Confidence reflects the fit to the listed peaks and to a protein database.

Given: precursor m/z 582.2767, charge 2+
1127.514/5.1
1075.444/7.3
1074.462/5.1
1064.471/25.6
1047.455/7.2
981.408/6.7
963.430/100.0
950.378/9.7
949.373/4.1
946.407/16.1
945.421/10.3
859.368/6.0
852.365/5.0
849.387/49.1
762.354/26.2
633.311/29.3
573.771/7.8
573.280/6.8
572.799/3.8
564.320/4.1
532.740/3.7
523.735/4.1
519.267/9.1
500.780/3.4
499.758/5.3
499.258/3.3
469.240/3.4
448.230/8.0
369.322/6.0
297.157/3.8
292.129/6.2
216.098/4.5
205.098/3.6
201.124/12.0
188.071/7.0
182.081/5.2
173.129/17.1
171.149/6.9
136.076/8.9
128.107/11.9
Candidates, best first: {"VTNSENARSW": "99%"}
Theoretical neutral mass: 1162.5367 Da; Precursor error: +1.8 ppm; From protein: Macrophage-expressed gene 1 protein (MPEG1, Q2M385); Order not shown by the fragments: none
What each peak is: y1 = 205.098, y2 = 292.129, y3 = 448.230, y4 = 519.267, y5 = 633.311, y6 = 762.354, y7 = 849.387, y8 = 963.430, y9 = 1064.471, y9++ = 532.740, b2 = 201.124, y8-H2O = 945.421, y8-NH3 = 946.407, y9-NH3 = 1047.455, y9-H2O++ = 523.735, b3-H2O = 297.157, a2 = 173.129, internal TN = 216.098

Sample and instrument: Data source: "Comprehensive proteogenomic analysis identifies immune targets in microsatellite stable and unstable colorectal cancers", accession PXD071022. Species sampled: Homo sapiens. Conditions of this sample: material: primary tumor tissue (colon); clinical group: colorectal adenocarcinoma; extract: HLA class I peptides (W6/32 immunoprecipitation). Sample preparation did not include digestion with a protease. MS instrument: Orbitrap Ascend.